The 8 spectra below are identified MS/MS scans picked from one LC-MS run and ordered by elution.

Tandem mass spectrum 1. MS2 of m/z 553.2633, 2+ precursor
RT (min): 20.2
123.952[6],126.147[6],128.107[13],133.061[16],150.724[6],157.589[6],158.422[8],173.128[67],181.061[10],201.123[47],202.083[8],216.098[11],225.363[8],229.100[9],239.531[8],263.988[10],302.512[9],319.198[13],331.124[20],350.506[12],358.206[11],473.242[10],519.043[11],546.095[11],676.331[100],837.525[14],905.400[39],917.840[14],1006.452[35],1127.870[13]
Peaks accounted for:
319.198: y3
676.331: y6
905.400: y8
1006.452: y9
201.123: b2
173.128: a2
216.098: internal-TN
229.100: internal-PM
331.124: internal-TND
Best candidate: VTNDPMEATK
Probability correct: 0.90
Close rivals: none
Species: Candidatus Thiodictyon; Precursor neutral mass: 1104.512 Da

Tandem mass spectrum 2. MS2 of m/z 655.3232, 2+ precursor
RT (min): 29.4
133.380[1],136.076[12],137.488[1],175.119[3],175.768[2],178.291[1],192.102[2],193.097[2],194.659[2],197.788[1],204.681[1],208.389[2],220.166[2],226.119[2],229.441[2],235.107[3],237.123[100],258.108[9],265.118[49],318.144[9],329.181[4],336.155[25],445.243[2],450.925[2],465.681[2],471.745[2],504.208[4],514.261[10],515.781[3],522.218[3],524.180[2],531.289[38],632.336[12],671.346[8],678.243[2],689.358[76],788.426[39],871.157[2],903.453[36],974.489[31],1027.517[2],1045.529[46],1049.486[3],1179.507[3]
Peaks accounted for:
175.119: y1
531.289: y5
632.336: y6
689.358: y7
788.426: y8
903.453: y9
974.489: y10
1045.529: y11
265.118: b2
336.155: b3
522.218: b5
514.261: y5-NH3
671.346: y7-H2O
1027.517: y11-H2O
318.144: b3-H2O
504.208: b5-H2O
237.123: a2
235.107: internal-YA
258.108: internal-AAD
136.076: immonium Y
Best candidate: TYAADVGTPGTTR
Probability correct: 0.99
Close rivals: none
Species: Candidatus Thiodictyon; Precursor neutral mass: 1308.632 Da

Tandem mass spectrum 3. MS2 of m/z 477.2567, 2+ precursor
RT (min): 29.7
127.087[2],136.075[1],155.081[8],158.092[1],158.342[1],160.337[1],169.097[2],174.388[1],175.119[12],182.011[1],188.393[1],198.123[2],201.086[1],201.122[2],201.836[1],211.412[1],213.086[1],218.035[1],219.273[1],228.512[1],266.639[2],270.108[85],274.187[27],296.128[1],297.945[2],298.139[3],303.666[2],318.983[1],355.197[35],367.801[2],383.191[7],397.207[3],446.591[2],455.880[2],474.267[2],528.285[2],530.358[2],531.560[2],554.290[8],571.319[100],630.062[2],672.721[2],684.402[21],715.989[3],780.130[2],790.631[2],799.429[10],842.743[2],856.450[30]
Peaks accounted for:
175.119: y1
274.187: y2
474.267: y4
571.319: y5
684.402: y6
799.429: y7
856.450: y8
155.081: b2
270.108: b3
383.191: b4
158.092: y1-NH3
554.290: y5-NH3
127.087: a2
355.197: a4
169.097: internal-PA
201.086: internal-AE
298.139: internal-PAE
397.207: internal-DIPA
Best candidate: PGDIPAEVR
Probability correct: 0.90
Close rivals: none
Precursor neutral mass: 952.499 Da

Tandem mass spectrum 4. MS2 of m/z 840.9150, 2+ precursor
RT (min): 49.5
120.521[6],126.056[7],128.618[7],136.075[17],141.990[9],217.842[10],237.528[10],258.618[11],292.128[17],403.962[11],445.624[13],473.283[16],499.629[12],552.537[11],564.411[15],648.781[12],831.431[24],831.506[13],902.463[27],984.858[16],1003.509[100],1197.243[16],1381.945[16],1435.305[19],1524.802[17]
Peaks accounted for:
473.283: y4
831.431: y8
902.463: y9
1003.509: y10
292.128: internal-YQ
136.075: immonium Y
Best candidate: GTYQEVTAATADQIGR
Probability correct: 0.90
Close rivals: none
Species: Candidatus Thiodictyon; Precursor neutral mass: 1679.815 Da

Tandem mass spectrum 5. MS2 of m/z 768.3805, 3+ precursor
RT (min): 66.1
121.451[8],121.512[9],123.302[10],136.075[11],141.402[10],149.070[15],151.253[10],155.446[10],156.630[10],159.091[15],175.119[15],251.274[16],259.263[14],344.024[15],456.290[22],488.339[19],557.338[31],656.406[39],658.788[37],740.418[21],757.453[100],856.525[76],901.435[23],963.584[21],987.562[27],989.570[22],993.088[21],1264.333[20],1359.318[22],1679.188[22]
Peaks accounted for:
175.119: y1
456.290: y4
557.338: y5
656.406: y6
757.453: y7
856.525: y8
987.562: y9
658.788: b12(2+)
Best candidate: VDDGRDQTSDNLMVTVTPALR
Probability correct: 0.90
Close rivals: none
Species: Candidatus Thiodictyon; Precursor neutral mass: 2302.120 Da

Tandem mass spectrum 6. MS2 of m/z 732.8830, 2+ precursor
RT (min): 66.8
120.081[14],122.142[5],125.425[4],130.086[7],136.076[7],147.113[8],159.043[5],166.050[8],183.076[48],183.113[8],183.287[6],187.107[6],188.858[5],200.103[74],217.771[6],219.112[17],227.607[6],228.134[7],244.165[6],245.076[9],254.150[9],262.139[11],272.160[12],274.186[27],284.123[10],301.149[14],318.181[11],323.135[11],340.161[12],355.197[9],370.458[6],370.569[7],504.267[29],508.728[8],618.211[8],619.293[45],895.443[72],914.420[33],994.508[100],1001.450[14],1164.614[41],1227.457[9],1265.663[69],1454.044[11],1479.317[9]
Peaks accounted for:
147.113: y1
262.139: y2
504.267: y4
619.293: y5
895.443: y7
994.508: y8
1164.614: y10
1265.663: y11
200.103: b2
301.149: b3
130.086: y1-NH3
183.076: b2-NH3
284.123: b3-NH3
340.161: b4-H2O
245.076: internal-DE
254.150: internal-TGI-H2O
272.160: internal-TGI
136.076: immonium Y
Best candidate: AQTGIVYIDEIDK
Probability correct: 0.99
Close rivals: none
Species: Candidatus Thiodictyon; Precursor neutral mass: 1463.751 Da

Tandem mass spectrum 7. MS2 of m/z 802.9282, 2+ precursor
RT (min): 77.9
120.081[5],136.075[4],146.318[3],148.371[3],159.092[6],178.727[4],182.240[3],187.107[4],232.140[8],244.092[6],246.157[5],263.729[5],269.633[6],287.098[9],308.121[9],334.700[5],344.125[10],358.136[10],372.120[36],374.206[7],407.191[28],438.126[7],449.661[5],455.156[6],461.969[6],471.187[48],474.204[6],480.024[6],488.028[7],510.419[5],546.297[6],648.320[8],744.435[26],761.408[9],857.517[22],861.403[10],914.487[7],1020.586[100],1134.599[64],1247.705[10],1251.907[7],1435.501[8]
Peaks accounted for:
744.435: y6
857.517: y7
1020.586: y8
1247.705: y10
287.098: b3
358.136: b4
861.403: b8
455.156: b5-NH3
136.075: immonium Y
Best candidate: DGNANIYILNLQTR
Probability correct: 0.90
Close rivals: none
Species: Candidatus Thiodictyon; Precursor neutral mass: 1603.842 Da

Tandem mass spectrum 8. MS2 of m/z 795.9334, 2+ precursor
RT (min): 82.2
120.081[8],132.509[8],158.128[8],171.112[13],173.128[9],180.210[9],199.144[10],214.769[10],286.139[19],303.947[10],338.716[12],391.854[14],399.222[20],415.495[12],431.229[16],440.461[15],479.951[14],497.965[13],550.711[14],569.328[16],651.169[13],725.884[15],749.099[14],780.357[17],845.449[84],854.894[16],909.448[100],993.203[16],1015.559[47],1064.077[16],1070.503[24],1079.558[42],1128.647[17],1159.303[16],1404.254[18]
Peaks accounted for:
909.448: y7
1079.558: y9
171.112: b2
399.222: b4
569.328: b6
845.449: y7-CH4SO
1015.559: y9-CH4SO
286.139: internal-GVE
Best candidate: IGVELGLPVEM[Oxidation]VYR
Probability correct: 0.90
Close rivals: none
Species: Candidatus Thiodictyon; Precursor neutral mass: 1589.852 Da

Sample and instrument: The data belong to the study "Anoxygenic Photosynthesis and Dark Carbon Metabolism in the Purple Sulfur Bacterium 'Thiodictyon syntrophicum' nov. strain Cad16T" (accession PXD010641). Sample from Candidatus Thiodictyon syntrophicum str. Cad16. Purple sulfur bacterium str. Cad16T cultures were incubated in dialysis bags in the Lake Cadagno chemocline for three months. Samples were taken during day (light) and night (dark) to compare the proteome by label-free quantitative proteomics. Cell pellets lysed in sodium deoxycholate, sonicated, digested with iST kit; nanoLC C18 column, Q Exactive DDA, label-free quantification with MaxQuant. Recorded for this sample: strain: Cad16T; genome: GCA_002813775.1; material: cells from in situ dialysis bag culture; medium: autotrophic Pfennig's medium II; setting: Lake Cadagno chemocline, in situ. Protease for the digest: trypsin. Note that the data were acquired on Q Exactive with HCD fragmentation.